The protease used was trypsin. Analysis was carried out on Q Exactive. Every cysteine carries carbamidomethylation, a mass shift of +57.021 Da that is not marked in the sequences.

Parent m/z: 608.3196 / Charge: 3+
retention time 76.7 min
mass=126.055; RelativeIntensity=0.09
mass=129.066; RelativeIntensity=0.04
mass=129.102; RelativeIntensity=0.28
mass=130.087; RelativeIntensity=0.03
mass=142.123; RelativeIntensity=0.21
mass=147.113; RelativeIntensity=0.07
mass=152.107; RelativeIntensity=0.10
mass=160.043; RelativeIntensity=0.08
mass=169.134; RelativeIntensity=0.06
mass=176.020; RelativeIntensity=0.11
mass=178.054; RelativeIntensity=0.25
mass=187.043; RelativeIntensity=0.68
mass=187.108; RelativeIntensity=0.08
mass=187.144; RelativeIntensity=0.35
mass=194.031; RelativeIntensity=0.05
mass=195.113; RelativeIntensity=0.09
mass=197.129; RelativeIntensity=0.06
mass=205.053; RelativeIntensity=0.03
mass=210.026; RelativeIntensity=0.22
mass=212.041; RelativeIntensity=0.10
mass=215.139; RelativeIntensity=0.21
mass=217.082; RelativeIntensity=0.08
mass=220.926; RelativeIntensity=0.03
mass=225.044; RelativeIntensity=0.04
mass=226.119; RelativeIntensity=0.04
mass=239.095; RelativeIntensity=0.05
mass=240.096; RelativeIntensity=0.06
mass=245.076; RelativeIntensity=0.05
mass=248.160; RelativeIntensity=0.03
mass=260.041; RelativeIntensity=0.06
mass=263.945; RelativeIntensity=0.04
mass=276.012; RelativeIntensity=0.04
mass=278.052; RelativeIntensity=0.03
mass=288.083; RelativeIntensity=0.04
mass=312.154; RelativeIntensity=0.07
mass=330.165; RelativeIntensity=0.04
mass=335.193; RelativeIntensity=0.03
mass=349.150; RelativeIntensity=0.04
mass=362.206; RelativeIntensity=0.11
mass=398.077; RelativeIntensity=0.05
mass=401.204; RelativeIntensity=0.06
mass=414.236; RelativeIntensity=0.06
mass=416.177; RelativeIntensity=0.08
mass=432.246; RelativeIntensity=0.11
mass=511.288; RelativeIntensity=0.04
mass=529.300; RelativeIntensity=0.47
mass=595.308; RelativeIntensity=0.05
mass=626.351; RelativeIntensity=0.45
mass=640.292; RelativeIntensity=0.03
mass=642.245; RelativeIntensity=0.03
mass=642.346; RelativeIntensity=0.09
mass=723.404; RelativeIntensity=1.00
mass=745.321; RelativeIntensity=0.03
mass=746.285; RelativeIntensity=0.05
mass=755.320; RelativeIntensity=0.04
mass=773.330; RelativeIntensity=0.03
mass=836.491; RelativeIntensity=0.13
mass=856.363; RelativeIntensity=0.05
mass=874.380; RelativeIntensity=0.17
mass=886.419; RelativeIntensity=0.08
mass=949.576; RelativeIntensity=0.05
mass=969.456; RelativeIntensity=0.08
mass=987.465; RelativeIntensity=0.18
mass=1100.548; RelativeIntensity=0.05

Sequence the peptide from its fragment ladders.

The precursor ion (m/z 608.3196, charge 3+) has a neutral mass of 1821.937 Da.

y ions in order from the C-terminus, measured from water plus a proton (19.018):
y1 147.113: +128.095 = K
y2 248.160: +101.047 = T
y3 335.193: +87.033 = S
y4 432.246: +97.053 = P
y5 529.300: +97.054 = P
y6 626.351: +97.051 = P
y7 723.404: +97.053 = P
y8 836.491: +113.087 = L/I
y9 949.576: +113.085 = L/I
What is left from the last y ion to MH+: 873.37 = a gap of unknown composition

b series, N-terminal residue first, counted from a proton (1.007):
b2 215.139: +214.132 = a gap that fits L/I + T (order open)
b3 330.165: +115.026 = D
b(n) 746.285: +416.120 = a gap of unknown composition
b(n) 874.380: +128.095 = K
b(n) 987.465: +113.085 = L/I
b(n) 1100.548: +113.083 = L/I

Partial sequence: [gap 214.132]D[gap 416.120]KLLPPPPSTK. Each L may be isoleucine.

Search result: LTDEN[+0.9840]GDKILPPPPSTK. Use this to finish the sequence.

214.132 = LT (calculated 214.132)
416.120 = EN[+0.9840]GD (calculated 416.118)
Total: 1821.936 Da calculated, 1821.937 Da from the precursor.

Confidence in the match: 90%
Peak assignments: y7 at 723.40, y5 at 529.30, y6 at 626.35, a2 at 187.14, y1-H2O at 129.10, b2 at 215.14, b9 at 987.47, b8 at 874.38, y8 at 836.49, y7^2+ at 362.21, y4 at 432.25, internal PP at 195.11, internal TD at 217.08, internal N[+0.9840]GDK at 416.18, b9-H2O at 969.46, b3-H2O at 312.15, y1 at 147.11, y4-H2O at 414.24, b2-H2O at 197.13, b8-H2O at 856.36, b7 at 746.29, b10 at 1100.55, internal DE at 245.08, y9 at 949.58, b3 at 330.17, y5-H2O at 511.29, internal N[+0.9840]GD at 288.08, y2 at 248.16, y1-NH3 at 130.09, y3 at 335.19